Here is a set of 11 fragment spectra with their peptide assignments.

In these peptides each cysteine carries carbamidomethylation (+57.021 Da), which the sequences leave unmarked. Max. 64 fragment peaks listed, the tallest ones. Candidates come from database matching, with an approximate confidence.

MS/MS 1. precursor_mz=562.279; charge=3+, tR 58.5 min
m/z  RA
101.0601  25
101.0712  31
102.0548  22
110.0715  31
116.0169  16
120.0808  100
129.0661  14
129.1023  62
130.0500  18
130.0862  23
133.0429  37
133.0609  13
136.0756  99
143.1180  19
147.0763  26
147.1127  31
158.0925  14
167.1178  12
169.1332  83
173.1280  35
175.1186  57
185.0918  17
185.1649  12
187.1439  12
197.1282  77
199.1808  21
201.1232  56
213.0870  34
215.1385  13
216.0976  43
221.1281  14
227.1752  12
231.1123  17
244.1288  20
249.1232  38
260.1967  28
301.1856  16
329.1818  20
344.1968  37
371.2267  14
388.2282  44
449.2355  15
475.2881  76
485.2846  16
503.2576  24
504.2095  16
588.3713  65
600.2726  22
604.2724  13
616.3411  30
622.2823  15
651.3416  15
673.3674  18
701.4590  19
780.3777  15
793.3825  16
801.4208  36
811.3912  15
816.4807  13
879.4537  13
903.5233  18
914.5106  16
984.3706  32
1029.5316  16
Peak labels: {"y(1) +K": 147.1127, "y(2) +L": 260.1967, "y(4) +SQ": 475.2881, "y(5) +L": 588.3713, "y(6) +L": 701.4590, "y(7) +D": 816.4807, "b(2) +KD": 244.1288, "b(5) +YNT": 622.2823, "b(8) +CSD": 984.3706, "y(1)-H2O": 129.1023, "y(1)-NH3": 130.0862, "y(3)-NH3": 371.2267, "b(4)-NH3": 504.2095, "b(5)-H2O": 604.2724, "int LSQ": 329.1818, "imm Q": 101.0712, "imm C(cam)": 133.0429, "imm Y": 136.0756}
ID: KDYNTCSDLLSQLK, probability 99%

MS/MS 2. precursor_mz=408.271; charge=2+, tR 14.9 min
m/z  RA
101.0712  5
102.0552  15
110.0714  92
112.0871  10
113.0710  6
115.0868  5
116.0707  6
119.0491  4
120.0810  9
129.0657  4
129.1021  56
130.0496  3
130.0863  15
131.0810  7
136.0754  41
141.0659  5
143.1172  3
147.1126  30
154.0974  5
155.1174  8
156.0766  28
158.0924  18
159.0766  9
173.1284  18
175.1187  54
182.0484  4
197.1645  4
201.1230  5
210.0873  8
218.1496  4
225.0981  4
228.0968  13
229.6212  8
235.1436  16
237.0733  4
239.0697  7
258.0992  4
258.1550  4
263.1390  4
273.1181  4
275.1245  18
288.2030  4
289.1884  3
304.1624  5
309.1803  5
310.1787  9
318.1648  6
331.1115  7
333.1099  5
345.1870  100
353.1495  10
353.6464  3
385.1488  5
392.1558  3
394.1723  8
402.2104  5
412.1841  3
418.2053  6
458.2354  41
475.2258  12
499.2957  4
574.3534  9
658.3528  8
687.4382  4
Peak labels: {"y(1) +K": 147.1126, "y(2) +A": 218.1496, "y(3) +A": 289.1884, "y(6) +TAI": 574.3534, "y(7) +I": 687.4382, "y(1)-H2O": 129.1021, "y(1)-NH3": 130.0863, "y(2)-NH3": 201.1230}
ID: KITAIAAK, probability 85%

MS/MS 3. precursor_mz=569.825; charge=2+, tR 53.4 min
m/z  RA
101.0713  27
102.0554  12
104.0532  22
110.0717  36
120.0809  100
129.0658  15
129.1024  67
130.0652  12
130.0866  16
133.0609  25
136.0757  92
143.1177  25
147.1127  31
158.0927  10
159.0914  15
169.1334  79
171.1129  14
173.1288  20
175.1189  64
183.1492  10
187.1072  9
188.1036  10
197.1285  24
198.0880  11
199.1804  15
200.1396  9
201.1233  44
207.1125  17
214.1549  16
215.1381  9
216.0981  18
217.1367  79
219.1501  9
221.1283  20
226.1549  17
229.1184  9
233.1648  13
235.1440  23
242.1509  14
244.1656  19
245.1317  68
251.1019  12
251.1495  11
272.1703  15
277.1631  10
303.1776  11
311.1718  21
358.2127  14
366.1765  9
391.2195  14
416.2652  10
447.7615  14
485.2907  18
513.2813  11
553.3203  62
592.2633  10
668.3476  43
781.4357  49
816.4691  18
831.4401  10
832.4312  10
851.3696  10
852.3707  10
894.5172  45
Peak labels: {"y(1) +R": 175.1189, "y(2) +Q": 303.1776, "y(3) +I": 416.2652, "y(4) +H": 553.3203, "y(4) 2+": 277.1631, "y(5) +D": 668.3476, "y(6) +L": 781.4357, "y(6) 2+": 391.2195, "y(7) +I": 894.5172, "y(7) 2+": 447.7615, "y(8) 2+ +M": 513.2813, "b(2) +LM": 245.1317, "b(3) +I": 358.2127, "y(1)-NH3": 158.0927, "a(2)": 217.1367, "int LDH": 366.1765, "imm Q": 101.0713, "imm M": 104.0532, "imm H": 110.0717}
ID: LMILDHIQR, probability 99%

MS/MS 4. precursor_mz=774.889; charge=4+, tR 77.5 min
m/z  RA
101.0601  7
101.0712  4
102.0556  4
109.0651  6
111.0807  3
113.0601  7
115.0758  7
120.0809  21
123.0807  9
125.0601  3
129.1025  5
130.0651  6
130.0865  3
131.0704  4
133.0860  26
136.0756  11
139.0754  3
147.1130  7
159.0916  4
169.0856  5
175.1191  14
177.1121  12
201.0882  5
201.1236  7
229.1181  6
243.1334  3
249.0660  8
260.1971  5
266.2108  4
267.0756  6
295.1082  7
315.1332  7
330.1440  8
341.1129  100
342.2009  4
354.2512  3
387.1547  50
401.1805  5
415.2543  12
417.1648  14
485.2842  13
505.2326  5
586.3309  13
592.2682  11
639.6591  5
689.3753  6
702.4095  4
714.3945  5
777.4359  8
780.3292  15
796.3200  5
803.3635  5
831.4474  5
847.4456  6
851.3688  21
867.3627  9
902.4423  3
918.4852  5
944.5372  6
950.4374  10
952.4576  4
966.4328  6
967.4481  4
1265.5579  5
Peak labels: {"y(1) +K": 147.1130, "y(2) +L": 260.1971, "y(6)": 702.4095, "y(7) +E": 831.4474, "y(8) +L": 944.5372, "b(9)": 967.4481, "b(14) 2+": 803.3635, "y(1)-H2O": 129.1025, "y(1)-NH3": 130.0865, "b(9)-NH3": 950.4374, "imm Q": 101.0712, "imm E": 102.0556, "imm F": 120.0809, "imm Y": 136.0756}
ID: VM[Oxidation]IHQPASSFYEAQTGEFILEAEELLK, probability 90%

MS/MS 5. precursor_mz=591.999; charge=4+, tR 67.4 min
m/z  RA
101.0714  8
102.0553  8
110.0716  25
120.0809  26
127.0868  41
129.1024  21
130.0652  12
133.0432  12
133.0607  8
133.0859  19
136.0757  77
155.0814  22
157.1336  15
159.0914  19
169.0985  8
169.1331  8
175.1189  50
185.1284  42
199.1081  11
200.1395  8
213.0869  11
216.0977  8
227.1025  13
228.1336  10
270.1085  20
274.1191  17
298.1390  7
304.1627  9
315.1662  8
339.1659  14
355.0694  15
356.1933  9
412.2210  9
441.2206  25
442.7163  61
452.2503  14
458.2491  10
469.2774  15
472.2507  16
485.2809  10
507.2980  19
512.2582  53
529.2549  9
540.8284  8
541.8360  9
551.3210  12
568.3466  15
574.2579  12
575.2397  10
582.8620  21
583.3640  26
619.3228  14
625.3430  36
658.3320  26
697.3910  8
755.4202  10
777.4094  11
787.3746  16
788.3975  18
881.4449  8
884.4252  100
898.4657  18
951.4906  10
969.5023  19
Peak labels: {"y(1) +R": 175.1189, "y(2) +E": 304.1627, "y(3) +H": 441.2206, "y(4) +A": 512.2582, "y(5) +L": 625.3430, "y(6) +Y": 788.3975, "b(2) +GP": 155.0814, "b(3) +D": 270.1085, "a(2)": 127.0868, "imm E": 102.0553, "imm H": 110.0716, "imm C(cam)": 133.0432, "imm Y": 136.0757, "imm W": 159.0914}
ID: GPDWSGLHCYEDCYLAHER, probability 90%

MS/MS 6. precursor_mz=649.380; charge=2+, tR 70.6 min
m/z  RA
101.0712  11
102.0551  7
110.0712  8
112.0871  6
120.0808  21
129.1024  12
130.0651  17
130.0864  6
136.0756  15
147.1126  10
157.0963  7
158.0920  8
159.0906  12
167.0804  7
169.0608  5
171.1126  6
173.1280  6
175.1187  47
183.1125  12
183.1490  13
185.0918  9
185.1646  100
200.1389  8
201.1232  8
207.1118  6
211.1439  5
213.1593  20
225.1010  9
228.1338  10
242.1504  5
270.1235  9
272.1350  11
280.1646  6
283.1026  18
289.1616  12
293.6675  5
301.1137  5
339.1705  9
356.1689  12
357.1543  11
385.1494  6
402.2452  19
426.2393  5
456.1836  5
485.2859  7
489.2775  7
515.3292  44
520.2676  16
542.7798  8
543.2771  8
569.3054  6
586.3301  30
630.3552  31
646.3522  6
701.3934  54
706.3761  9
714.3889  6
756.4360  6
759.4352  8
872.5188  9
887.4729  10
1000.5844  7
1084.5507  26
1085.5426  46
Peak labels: {"y(1) +R": 175.1187, "y(5)": 646.3522, "y(6) +L": 759.4352, "y(7) +L": 872.5188, "y(8) +Q": 1000.5844, "b(2) +PS": 185.0918, "y(1)-NH3": 158.0920, "b(2)-H2O": 167.0804, "b(3)-H2O": 280.1646, "a(2)": 157.0963, "imm Q": 101.0712, "imm E": 102.0551, "imm R-NH3": 112.0871}
ID: PSLQLLQLTER, probability 90%

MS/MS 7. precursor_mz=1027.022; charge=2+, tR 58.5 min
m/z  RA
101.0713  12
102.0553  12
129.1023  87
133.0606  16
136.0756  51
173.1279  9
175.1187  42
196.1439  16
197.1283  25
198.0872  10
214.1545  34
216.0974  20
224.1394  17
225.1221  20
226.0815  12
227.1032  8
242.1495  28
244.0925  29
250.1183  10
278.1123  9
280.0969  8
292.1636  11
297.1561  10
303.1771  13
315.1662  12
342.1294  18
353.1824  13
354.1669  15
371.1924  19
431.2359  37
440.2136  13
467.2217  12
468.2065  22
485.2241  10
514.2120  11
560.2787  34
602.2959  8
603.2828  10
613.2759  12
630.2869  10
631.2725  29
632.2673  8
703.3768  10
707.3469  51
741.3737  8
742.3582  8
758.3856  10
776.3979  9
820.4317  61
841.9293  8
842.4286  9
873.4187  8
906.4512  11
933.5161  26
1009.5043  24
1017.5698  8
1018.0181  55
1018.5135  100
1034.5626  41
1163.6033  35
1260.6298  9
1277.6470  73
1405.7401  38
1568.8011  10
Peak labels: {"y(1) +R": 175.1187, "y(2) +Q": 303.1771, "y(3) +Q": 431.2359, "y(4) +E": 560.2787, "y(5) +F": 707.3469, "y(6) +L": 820.4317, "y(7) +I": 933.5161, "y(8) +T": 1034.5626, "y(9) +E": 1163.6033, "y(10) +N": 1277.6470, "y(11) +K": 1405.7401, "y(11) 2+": 703.3768, "y(12) +Y": 1568.8011, "y(13) 2+ +N": 841.9293, "y(14) 2+ +E": 906.4512, "b(2) +QL": 242.1495, "b(3) +E": 371.1924, "b(6) +NYK": 776.3979, "y(10)-NH3": 1260.6298, "b(2)-H2O": 224.1394, "b(2)-NH3": 225.1221, "b(3)-H2O": 353.1824, "b(3)-NH3": 354.1669, "b(4)-H2O": 467.2217, "b(4)-NH3": 468.2065, "b(5)-H2O": 630.2869, "b(5)-NH3": 631.2725, "b(6)-H2O": 758.3856, "a(1)": 101.0713, "a(2)": 214.1545, "precursor-H2O 2+": 1018.0181, "precursor-NH3 2+": 1018.5135, "int EN-CO": 216.0974, "int EN-H2O": 226.0815, "int EN": 244.0925, "int NY-CO": 250.1183, "int NY": 278.1123, "int YK": 292.1636, "imm E": 102.0553, "imm Y": 136.0756, "y(13) 2+ M+1": 842.4286}
ID: QLENYKNETILFEQQR, probability 99%

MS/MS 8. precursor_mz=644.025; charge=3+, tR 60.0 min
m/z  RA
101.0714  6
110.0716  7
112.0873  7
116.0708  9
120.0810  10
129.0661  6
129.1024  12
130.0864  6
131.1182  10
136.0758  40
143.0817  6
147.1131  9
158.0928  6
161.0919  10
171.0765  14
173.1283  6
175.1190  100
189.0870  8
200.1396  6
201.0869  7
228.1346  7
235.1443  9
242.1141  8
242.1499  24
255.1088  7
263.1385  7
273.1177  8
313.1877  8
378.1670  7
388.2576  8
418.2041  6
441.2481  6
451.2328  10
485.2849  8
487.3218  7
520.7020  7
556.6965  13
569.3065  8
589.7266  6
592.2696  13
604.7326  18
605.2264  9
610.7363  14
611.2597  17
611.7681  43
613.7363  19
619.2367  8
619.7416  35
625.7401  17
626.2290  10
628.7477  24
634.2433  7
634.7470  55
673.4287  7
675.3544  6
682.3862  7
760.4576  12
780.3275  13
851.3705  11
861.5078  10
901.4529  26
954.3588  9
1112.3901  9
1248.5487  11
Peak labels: {"y(1) +K": 147.1131, "y(4) +AAV": 388.2576, "y(5) +V": 487.3218, "y(7) +SV": 673.4287, "y(8) +S": 760.4576, "y(9) +T": 861.5078, "b(2) +LQ": 242.1499, "b(3) +A": 313.1877, "b(4) +Q": 441.2481, "b(6) +GA": 569.3065, "b(7) +L": 682.3862, "y(1)-H2O": 129.1024, "y(1)-NH3": 130.0864, "imm Q": 101.0714}
ID: LQAQGALAGASTTSSVVAAVK, probability 90%

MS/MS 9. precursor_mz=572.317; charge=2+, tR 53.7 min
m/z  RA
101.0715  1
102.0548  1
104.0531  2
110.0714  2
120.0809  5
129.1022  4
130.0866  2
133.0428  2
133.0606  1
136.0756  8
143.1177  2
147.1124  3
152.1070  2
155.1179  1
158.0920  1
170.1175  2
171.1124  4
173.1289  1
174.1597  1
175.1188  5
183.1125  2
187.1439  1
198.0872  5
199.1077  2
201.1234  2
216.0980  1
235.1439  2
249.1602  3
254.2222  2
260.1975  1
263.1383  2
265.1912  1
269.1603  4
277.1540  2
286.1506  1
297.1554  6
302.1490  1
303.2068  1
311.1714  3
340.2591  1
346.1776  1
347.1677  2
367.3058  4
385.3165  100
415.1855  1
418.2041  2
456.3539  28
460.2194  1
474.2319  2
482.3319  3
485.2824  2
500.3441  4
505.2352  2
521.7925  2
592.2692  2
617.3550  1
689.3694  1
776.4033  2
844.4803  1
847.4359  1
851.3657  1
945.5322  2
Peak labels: {"y(1) +K": 147.1124, "y(2) +L": 260.1975, "y(5) +EEV": 617.3550, "y(7) +NI": 844.4803, "y(8) +T": 945.5322, "y(9) 2+ +P": 521.7925, "b(2) +TP": 199.1077, "y(1)-H2O": 129.1022, "y(1)-NH3": 130.0866, "a(2)": 171.1124, "imm E": 102.0548}
ID: TPTNIEEVLK, probability 90%

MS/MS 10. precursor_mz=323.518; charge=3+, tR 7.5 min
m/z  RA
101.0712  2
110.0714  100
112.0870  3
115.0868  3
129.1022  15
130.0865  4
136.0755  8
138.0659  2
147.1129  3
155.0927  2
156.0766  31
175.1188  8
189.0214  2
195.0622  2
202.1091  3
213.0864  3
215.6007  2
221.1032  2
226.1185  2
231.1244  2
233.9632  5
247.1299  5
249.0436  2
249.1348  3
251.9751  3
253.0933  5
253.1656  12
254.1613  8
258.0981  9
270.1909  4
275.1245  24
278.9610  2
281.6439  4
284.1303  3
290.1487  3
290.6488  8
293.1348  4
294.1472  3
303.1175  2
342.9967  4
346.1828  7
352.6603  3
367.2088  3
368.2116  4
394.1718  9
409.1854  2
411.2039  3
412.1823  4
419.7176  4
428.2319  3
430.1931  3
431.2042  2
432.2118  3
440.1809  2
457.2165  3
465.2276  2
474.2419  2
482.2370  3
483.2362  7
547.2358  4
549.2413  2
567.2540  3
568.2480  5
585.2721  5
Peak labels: {"y(1) +R": 175.1188, "y(3) +GN": 346.1828, "y(4) +Q": 474.2419, "y(7) 2+ +RPQ": 428.2319, "b(2) +IR": 270.1909, "y(4)-NH3": 457.2165, "y(5)-NH3": 585.2721, "y(7)-NH3 2+": 419.7176, "b(2)-NH3": 253.1656, "imm Q": 101.0712, "imm R-NH3": 112.0870}
ID: IRPQQGNR, probability 90%

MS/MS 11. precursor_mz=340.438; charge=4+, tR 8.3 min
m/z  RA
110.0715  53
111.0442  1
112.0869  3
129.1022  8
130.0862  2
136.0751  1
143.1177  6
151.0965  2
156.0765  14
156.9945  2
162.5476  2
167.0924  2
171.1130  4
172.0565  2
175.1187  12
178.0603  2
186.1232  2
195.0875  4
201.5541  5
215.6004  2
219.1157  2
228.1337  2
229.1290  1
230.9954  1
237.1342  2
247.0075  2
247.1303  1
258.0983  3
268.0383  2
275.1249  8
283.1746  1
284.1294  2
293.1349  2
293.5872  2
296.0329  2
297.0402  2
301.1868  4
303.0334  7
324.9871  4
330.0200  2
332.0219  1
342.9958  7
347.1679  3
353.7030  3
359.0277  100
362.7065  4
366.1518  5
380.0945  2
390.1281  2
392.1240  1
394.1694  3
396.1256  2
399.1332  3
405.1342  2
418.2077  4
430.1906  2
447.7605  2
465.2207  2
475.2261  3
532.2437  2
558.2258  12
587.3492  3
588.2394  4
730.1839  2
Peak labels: {"y(3) +PGK": 301.1868, "y(3) 2+": 151.0965, "y(6) +TGK": 587.3492, "y(7) 2+ +H": 362.7065, "y(9) 2+ +AV": 447.7605, "b(2) +GH": 195.0875, "b(5) +GGG": 366.1518, "b(6) +V": 465.2207, "y(1)-H2O": 129.1022, "y(1)-NH3": 130.0862, "y(2)-H2O": 186.1232, "y(3)-H2O": 283.1746, "y(7)-H2O 2+": 353.7030, "a(2)": 167.0924, "int GVA": 228.1337, "imm H": 110.0715}
ID: GHGGGVAVHTGKPGK, probability 90%

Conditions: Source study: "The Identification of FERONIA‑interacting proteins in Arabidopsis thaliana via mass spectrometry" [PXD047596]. The sample analysed here came from Arabidopsis thaliana. The study aims to identify proteins that interact with the receptor-like kinase FERONIA in Arabidopsis thaliana. Proteins were immunoprecipitated from FER-GFP transgenic plants and compared with a GFP control pull-down by mass spectrometry. For digestion, trypsin was used. Setup: Q Exactive HF-X, HCD.